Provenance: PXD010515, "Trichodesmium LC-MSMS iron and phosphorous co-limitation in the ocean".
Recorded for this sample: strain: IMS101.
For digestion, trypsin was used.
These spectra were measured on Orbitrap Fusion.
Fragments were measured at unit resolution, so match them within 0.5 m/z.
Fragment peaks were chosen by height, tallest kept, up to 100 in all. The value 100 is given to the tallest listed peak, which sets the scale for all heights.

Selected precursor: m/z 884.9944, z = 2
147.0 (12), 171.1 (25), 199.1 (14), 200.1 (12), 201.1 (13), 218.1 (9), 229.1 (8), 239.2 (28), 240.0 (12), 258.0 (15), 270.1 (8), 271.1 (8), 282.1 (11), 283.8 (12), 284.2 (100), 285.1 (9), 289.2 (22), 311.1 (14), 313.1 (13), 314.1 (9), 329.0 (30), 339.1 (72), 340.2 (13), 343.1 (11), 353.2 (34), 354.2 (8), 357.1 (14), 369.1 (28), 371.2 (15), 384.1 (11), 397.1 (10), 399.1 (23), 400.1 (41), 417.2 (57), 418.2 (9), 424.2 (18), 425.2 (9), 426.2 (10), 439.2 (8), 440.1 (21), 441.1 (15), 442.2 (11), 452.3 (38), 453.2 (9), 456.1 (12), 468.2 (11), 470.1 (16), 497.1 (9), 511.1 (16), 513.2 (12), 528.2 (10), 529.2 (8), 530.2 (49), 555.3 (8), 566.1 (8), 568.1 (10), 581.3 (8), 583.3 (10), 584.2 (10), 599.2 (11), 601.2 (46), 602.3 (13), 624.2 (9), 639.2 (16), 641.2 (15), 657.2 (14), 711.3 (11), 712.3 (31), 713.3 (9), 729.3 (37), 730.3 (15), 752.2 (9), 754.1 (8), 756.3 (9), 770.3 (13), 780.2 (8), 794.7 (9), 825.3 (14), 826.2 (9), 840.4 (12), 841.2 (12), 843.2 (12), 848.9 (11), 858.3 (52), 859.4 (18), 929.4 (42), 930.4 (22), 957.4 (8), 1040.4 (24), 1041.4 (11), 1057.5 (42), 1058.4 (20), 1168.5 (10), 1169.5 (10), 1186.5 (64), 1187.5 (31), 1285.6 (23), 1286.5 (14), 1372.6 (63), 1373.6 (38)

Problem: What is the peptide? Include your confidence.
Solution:
  IGLISVEQAEQAIQAAK	confident, 99%

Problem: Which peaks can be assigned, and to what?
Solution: y1+ 147.0; b2+ 171.1; y2-NH3+ 201.1; y2+ 218.1; b3+ 284.2; y3+ 289.2; a4+ 369.1; b4+ 397.1; y4-H2O+ 399.1; y4-NH3+ 400.1; y4+ 417.2; y4+ iso1 418.2; y5-NH3+ 513.2; y5+ 530.2; a6+ 555.3; b6-NH3+ 566.1; b6+ 583.3; y6-NH3+ 584.2; y6+ 601.2; y6+ iso1 602.3; y7-H2O+ 711.3; b7+ 712.3; b7+ iso1 713.3; y7+ 729.3; y7+ iso1 730.3; b8+ 840.4; y8+ 858.3; y8+ iso1 859.4; y9+ 929.4; y9+ iso1 930.4; b10+ 1040.4; b10+ iso1 1041.4; y10+ 1057.5; y10+ iso1 1058.4; b11+ 1168.5; y11-NH3+ 1169.5; y11+ 1186.5; y11+ iso1 1187.5; y12+ 1285.6; y12+ iso1 1286.5; y13+ 1372.6; y13+ iso1 1373.6